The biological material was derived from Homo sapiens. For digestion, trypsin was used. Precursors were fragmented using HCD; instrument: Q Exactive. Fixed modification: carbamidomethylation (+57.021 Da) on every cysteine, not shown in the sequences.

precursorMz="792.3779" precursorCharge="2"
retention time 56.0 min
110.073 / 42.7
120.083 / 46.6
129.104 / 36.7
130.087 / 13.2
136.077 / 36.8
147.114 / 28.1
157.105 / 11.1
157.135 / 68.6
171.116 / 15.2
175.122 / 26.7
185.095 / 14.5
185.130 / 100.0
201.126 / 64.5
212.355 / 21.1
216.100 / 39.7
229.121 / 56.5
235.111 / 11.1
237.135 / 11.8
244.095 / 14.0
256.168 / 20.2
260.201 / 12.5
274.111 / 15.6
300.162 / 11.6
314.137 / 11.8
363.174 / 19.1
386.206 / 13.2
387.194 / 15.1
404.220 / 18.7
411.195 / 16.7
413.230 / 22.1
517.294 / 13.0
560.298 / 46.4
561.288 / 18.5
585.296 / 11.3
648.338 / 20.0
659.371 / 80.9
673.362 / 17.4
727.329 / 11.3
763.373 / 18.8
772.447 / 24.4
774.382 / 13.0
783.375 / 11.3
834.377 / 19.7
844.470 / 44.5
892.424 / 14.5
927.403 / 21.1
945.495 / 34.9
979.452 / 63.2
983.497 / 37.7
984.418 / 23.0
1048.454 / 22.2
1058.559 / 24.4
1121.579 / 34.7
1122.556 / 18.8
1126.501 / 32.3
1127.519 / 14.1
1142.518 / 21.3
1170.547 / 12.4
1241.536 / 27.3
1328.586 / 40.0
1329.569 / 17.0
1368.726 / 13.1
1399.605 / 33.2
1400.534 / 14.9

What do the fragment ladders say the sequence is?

The precursor at m/z 792.3779 with charge 2+ has a neutral mass of 1582.741 Da.

From a start of water plus a proton (19.018), the y ions read from the C-terminal end:
y1 147.114: +128.096 = K
y3 404.220: +257.106 = a gap that may be A + W, or E + Q (this step gives no order)
y4 517.294: +113.074 = L/I
y5 648.338: +131.044 = M
y6 763.373: +115.035 = D
y7 892.424: +129.051 = E
y8 979.452: +87.028 = S
y9 1126.501: +147.049 = F
y10 1241.536: +115.035 = D
y11 1328.586: +87.050 = S
y12 1399.605: +71.019 = A
MH+ minus the last y ion: 184.14 = a gap (residues unknown)

b-ion series, N-terminus onward, starting at 1.007 (a proton):
b2 185.130: +184.123 = a gap that may be A + L/I (this step gives no order)
b3 256.168: +71.038 = A

Reading, N- to C-terminus: <gap 184.123>ASDFSEDML<gap 257.106>K (unresolved stretches are given as masses). Read L as L or I.

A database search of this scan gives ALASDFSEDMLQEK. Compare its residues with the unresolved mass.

184.123 Da is AL, whose residues add up to 184.121.
257.106 Da is QE, whose residues add up to 257.101.
The whole peptide comes to 1582.718 Da, against 1582.741 measured.

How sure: secure
Peak labels: immonium F (120.083) | y1-H2O (129.104) | y1-NH3 (130.087) | y1 (147.114) | a2 (157.135) | b2 (185.130) | b3 (256.168) | y3-H2O (386.206) | y3-NH3 (387.194) | y3 (404.220) | y4 (517.294) | y5 (648.338) | y6 (763.373) | parent-H2O++ (783.375) | y7 (892.424) | y8 (979.452) | y9 (1126.501) | y10 (1241.536) | y11 (1328.586) | y12 (1399.605)